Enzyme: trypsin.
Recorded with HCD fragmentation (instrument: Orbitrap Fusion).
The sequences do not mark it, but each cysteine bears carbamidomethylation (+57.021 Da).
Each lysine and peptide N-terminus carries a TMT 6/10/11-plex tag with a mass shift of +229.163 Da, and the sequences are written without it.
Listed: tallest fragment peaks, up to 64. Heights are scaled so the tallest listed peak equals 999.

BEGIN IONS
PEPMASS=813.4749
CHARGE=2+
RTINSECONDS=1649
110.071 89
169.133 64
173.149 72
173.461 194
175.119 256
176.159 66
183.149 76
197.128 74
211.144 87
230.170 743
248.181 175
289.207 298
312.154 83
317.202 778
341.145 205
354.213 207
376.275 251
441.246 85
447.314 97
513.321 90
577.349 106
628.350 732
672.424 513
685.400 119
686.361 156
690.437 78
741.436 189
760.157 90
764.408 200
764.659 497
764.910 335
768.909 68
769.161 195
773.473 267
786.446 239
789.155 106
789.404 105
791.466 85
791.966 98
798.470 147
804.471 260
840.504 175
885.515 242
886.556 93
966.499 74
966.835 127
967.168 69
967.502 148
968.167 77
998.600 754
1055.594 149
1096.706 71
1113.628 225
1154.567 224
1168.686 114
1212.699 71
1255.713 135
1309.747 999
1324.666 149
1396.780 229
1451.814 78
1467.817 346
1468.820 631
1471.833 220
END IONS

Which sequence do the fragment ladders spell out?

A precursor at m/z 813.4749 with charge 2+ means a neutral mass of 1624.935 Da.

y ions read from the C-terminal end; the starting point is water plus a proton (19.018):
y1 175.119: +156.101 = R
y 685.400: +510.281 = residues not identified by this step
y 786.446: +101.046 = T
y 885.515: +99.069 = V
y 998.600: +113.085 = L/I
y 1113.628: +115.028 = D
y 1212.699: +99.071 = V
y 1309.747: +97.048 = P
Step from the final y ion to the whole peptide (MH+): 316.20 = S with the terminal +229.16

Series: b; read from: N-terminus; start: a proton (1.007):
b1 317.202: +316.195 = S with the terminal +229.16
b3 513.321: +196.119 = a gap that fits P + V (order open)
b4 628.350: +115.029 = D
b5 741.436: +113.086 = L/I
b6 840.504: +99.068 = V
b 1055.594: +215.090 = a gap that fits N + T, or Q + S (order open)
b 1168.686: +113.092 = L/I
b 1255.713: +87.027 = S
From: last b ion; to: whole peptide (MH+ - H2O); difference: 352.22 = residues not identified by this step

The complement of y 685.400 lies 114.04 from b 1055.594: a mass that would fit N, or G + G
The complement of y 175.119 lies 196.12 from b 1255.713: a gap that fits P + V (order open)

These singly charged ions give only part of the sequence: SPVDLVT[114.04 Da]LS[196.12 Da]R. Mass does not tell L from I, so L stands for either.

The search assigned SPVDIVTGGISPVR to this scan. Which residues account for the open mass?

114.04 = GG (calculated 114.043)
196.12 = PV (calculated 196.121)
The peptide's calculated mass is 1624.935 Da.

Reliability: 0.99
Peak labels:
175.119 y1
685.400 y7
786.446 y8
885.515 y9
998.600 y10
1113.628 y11
1212.699 y12
1309.747 y13
317.202 b1
513.321 b3
628.350 b4
741.436 b5
840.504 b6
1055.594 b9
1168.686 b10
1255.713 b11
354.213 y3-NH3
441.246 y4-NH3
289.207 a1
804.471 precursor-H2O(2+)
169.133 internal-PV-CO
197.128 internal-PV
312.154 internal-PVD
230.170 cleaved tag